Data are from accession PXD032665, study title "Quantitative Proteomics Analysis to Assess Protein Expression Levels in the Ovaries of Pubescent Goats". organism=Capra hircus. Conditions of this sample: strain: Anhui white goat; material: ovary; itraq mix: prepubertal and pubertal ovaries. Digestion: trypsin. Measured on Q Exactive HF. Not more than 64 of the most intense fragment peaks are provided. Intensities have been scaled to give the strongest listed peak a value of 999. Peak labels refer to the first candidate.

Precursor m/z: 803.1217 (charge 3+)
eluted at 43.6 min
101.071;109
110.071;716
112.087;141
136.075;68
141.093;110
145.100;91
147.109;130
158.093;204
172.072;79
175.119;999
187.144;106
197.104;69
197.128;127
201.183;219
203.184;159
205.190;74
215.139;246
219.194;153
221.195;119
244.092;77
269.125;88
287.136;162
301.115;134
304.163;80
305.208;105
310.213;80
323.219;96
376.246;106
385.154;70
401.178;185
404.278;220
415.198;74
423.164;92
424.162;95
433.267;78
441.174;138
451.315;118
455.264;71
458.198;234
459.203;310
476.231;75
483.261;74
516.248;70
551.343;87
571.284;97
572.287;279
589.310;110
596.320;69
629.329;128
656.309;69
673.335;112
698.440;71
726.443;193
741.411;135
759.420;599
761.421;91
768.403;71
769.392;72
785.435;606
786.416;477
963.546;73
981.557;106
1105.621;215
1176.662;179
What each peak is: y(1) 175.119 | y(6) 741.411 | y(10) 1105.621 | y(11) 1176.662 | b(1) 376.246 | b(2) 433.267 | b(5) 726.443 | b(8) 981.557 | y(1)-NH3 158.093 | y(5)-NH3 596.320 | b(8)-H2O 963.546 | int(PVPASH) 589.310 | Q immonium 101.071 | H immonium 110.071 | R-NH3 immonium 112.087
Suggested sequence: [+304.2054]-AGPPVPASHIAPAPVQPPMIR (confidence 90%)
Modified residues: an iTRAQ 8-plex tag on the N-terminus
Error: -3.3 ppm
Explained intensity: 32%
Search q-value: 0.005
Observed mass: 2406.343 Da
Order taken from the database: P3-V5, P6-S8, H9-I10, P12-V15, Q16-I20